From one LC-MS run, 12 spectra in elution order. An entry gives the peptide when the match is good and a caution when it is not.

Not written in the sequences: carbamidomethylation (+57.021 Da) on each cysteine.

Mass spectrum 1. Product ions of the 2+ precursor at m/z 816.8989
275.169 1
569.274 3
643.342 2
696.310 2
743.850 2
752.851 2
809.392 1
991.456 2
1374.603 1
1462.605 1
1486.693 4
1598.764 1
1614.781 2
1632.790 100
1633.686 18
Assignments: 275.17 -> y2, 569.27 -> y4, 696.31 -> y11++, 752.85 -> y12++, 643.34 -> b6, 1486.69 -> b12, 743.85 -> b12++, 1374.60 -> y11-NH3, 1632.79 -> precursor
Likeliest peptide: KLQSADHFHYMQK
Conf.: 90%
Other possibilities: -
Mods: none
Mass error: -2.8 ppm
Organism: Akkermansia muciniphila

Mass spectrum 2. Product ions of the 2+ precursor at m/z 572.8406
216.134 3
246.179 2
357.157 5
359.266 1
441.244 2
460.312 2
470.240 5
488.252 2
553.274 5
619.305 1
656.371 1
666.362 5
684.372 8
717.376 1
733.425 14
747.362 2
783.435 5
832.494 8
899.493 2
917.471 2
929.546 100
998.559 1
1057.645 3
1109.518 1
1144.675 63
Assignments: 246.18 -> y2, 359.27 -> y3, 460.31 -> y4, 733.43 -> y6, 832.49 -> y7, 929.55 -> y8, 1057.65 -> y9, 216.13 -> b2, 899.49 -> b8, 998.56 -> b9, 441.24 -> b8-H2O++, 1144.68 -> precursor, 357.16 -> int PVC, 470.24 -> int PVCI, 488.25 -> int CITL, 684.37 -> int PVCITL
Likeliest peptide: SKPVCITLVK
Conf.: 99%
Other possibilities: -
Mods: only the fixed ones
Mass error: -1.7 ppm
Organism: Akkermansia muciniphila

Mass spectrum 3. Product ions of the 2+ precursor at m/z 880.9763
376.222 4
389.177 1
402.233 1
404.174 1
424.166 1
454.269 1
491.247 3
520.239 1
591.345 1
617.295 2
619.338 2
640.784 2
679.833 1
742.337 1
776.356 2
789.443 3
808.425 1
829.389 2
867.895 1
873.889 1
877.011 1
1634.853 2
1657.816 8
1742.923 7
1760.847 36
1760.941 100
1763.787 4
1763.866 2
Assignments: 376.22 -> y3, 491.25 -> y4, 619.34 -> y5, 789.44 -> y7, 617.30 -> b5, 808.43 -> y14-NH3++, 1760.94 -> precursor
Likeliest peptide: KMEEVEIIGIKDTQK
Conf.: 90%
Other possibilities: -
Mods: none
Mass error: -0.5 ppm
Organism: Akkermansia muciniphila

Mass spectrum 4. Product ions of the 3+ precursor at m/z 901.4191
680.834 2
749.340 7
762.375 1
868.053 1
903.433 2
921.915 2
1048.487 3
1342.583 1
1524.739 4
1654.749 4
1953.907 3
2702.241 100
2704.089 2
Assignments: 749.34 -> y6, 1048.49 -> y9, 1342.58 -> y11, 680.83 -> b12++, 762.38 -> b13++, 1654.75 -> b14, 1953.91 -> b17, 2702.24 -> precursor
Likeliest peptide: LKSDNESKEETVYMGELPMMTNR
Conf.: 60%
Other possibilities: -

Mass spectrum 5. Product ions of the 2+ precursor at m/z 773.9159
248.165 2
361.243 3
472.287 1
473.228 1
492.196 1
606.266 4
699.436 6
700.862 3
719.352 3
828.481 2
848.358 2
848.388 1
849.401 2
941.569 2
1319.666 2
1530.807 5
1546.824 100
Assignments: 361.24 -> y3, 699.44 -> y6, 828.48 -> y7, 941.57 -> y8, 1319.67 -> y11, 606.27 -> b5, 719.35 -> b6, 848.39 -> b7, 473.23 -> b8++, 700.86 -> b12++, 1546.82 -> precursor
Likeliest peptide: KVCSMLEPLQITK
Conf.: 99%
Other possibilities: -
Mods: only the fixed ones
Mass error: -5.6 ppm
Organism: Akkermansia muciniphila

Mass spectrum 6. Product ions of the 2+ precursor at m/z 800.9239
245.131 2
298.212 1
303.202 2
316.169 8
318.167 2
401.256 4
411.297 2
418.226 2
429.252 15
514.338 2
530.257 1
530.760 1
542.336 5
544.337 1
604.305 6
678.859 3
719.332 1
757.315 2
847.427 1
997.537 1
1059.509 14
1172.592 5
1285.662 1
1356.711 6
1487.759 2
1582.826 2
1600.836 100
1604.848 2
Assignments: 604.31 -> y5, 719.33 -> y6, 1356.71 -> y12, 678.86 -> y12++, 245.13 -> b2, 316.17 -> b3, 997.54 -> b9, 1600.84 -> precursor
Likeliest peptide: MIADPKLIDDLNSR
Conf.: 45%
Other possibilities: MAIDPKLIDDLNSR (confidence 30%)

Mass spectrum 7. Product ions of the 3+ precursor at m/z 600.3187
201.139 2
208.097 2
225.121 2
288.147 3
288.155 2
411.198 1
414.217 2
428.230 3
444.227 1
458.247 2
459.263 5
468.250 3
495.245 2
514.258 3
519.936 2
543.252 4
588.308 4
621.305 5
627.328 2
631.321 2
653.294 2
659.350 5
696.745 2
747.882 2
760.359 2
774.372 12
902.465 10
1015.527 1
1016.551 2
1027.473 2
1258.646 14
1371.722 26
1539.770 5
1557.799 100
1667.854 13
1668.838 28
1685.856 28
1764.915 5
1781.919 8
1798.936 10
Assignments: 459.26 -> y4, 588.31 -> y5, 659.35 -> y6, 774.37 -> y7, 902.47 -> y8, 1258.65 -> y11, 1371.72 -> y12, 1557.80 -> y13, 519.94 -> y13+++, 1685.86 -> y14, 428.23 -> b3, 621.31 -> y11-NH3++, 1539.77 -> y13-H2O, 1667.85 -> y14-H2O, 1668.84 -> y14-NH3, 225.12 -> b2-NH3, 411.20 -> b3-NH3, 1798.94 -> precursor, 543.25 -> int WLNE
Likeliest peptide: LQWLNEIKDAEQVGR
Conf.: 99%
Other possibilities: -
Mods: none
Mass error: -1.7 ppm
Organism: Akkermansia muciniphila

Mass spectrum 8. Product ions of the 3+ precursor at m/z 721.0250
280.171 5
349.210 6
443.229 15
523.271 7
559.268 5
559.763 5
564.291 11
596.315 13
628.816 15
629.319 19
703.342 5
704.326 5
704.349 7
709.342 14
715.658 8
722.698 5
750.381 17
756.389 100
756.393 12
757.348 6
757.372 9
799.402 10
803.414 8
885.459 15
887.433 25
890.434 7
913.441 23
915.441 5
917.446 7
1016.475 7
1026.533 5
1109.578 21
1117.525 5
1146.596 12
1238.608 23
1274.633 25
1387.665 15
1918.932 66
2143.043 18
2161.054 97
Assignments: 349.21 -> y3, 756.39 -> y6, 887.43 -> y7, 1016.48 -> y8, 1117.53 -> y9, 559.27 -> y9++, 1918.93 -> y16, 1274.63 -> b11, 703.34 -> b12++, 596.32 -> b5-H2O, 1026.53 -> b9-H2O, 564.29 -> b10-H2O++, 628.82 -> b11-H2O++, 1387.67 -> b12-H2O, 2161.05 -> precursor, 629.32 -> b11-H2O++ isotope
Likeliest peptide: ELSQRPGYLTEMPYFTTK
Conf.: 90%
Other possibilities: -
Mods: none
Mass error: -1.4 ppm
Organism: Akkermansia muciniphila

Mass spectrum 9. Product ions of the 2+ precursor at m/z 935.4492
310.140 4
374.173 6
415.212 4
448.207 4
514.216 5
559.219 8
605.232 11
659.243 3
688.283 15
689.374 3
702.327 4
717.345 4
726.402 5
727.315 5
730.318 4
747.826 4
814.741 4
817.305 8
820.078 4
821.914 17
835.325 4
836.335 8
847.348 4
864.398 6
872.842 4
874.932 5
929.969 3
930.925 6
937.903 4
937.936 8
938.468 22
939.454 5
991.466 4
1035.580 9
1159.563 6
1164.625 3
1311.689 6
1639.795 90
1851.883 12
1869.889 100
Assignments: 1035.58 -> y9, 1164.63 -> y10, 1311.69 -> y11, 1639.80 -> y14, 559.22 -> b5, 835.33 -> b7, 310.14 -> b3-H2O, 688.28 -> b6-H2O, 817.31 -> b7-H2O, 1869.89 -> precursor, 374.17 -> int FEP
Likeliest peptide: ETPACFEPTIDYVVTK
Conf.: 90%
Other possibilities: -
Mods: only the fixed ones
Mass error: -1.5 ppm
Organism: Akkermansia muciniphila

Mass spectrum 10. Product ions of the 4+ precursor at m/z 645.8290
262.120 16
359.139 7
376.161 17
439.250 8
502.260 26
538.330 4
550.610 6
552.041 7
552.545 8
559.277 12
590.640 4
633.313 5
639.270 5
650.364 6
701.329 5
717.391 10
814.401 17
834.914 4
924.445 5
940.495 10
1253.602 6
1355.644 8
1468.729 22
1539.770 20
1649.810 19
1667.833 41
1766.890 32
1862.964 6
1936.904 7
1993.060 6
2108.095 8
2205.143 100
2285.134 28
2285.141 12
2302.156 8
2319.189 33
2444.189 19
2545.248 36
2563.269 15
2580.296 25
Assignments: 502.26 -> y4, 717.39 -> y6, 559.28 -> y10++, 1355.64 -> y12, 1468.73 -> y13, 1539.77 -> y14, 1667.83 -> y15, 1766.89 -> y16, 940.50 -> y17++, 1993.06 -> y18, 2108.10 -> y19, 2205.14 -> y20, 552.04 -> y20++++, 2319.19 -> y21, 262.12 -> b2, 376.16 -> b3, 701.33 -> b6, 814.40 -> b7, 1649.81 -> y15-H2O, 1862.96 -> y17-NH3, 2302.16 -> y21-NH3, 359.14 -> b3-NH3, 2580.30 -> precursor
Likeliest peptide: FNNPDLLVQALTHPSTDSKPETR
Conf.: 99%
Other possibilities: -
Mods: none
Mass error: -4.3 ppm
Organism: Akkermansia muciniphila

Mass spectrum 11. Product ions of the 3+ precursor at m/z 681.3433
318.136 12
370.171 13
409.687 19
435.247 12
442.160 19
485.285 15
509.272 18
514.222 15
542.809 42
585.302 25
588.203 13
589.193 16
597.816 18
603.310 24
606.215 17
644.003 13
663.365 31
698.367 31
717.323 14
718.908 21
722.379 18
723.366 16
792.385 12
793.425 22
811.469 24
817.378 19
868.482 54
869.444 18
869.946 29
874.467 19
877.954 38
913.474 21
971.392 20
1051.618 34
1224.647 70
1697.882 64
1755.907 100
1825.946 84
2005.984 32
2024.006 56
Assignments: 585.30 -> y5, 811.47 -> y7, 868.48 -> y8, 1224.65 -> y12, 718.91 -> y14++, 1697.88 -> y16, 877.95 -> y17++, 1825.95 -> y18, 913.47 -> y18++, 606.22 -> b6, 869.44 -> y17-NH3++, 442.16 -> b5-NH3, 588.20 -> b6-H2O, 589.19 -> b6-NH3, 869.95 -> y17-NH3++ isotope
Likeliest peptide: DTAGNM[Oxidation]IVGDAIGLIHDSVK
Conf.: 90%
Other possibilities: -
Mods: oxidation on M6
Mass error: -3.4 ppm
Organism: Akkermansia muciniphila

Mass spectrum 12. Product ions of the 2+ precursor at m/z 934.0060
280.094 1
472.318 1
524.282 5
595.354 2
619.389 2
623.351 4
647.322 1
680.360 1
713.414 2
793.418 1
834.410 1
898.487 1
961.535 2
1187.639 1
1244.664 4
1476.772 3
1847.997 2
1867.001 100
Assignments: 472.32 -> y4, 619.39 -> y5, 961.54 -> y9, 1187.64 -> y11, 1244.66 -> y12, 793.42 -> y15++, 898.49 -> y17++, 524.28 -> b5, 623.35 -> b6, 680.36 -> b7, 595.35 -> a6, 1867.00 -> precursor
Likeliest peptide: APLNQVGPEGVADFLAIR
Conf.: 90%
Other possibilities: -
Mods: none
Mass error: -1.3 ppm
Organism: Akkermansia muciniphila

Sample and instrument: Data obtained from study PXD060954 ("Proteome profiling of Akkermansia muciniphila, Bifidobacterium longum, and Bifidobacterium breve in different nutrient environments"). Sample species: Akkermansia muciniphila ATCC BAA-835. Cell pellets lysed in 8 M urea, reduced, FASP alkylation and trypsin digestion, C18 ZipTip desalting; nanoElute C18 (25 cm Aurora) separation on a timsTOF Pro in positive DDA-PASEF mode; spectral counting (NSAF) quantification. Sample conditions: strain: ATCC BAA-835; treatment: monoculture; medium: BHI base medium; material: cell pellet; time: 24 h. The protease used was trypsin. The instrument in this experiment was timsTOF Pro.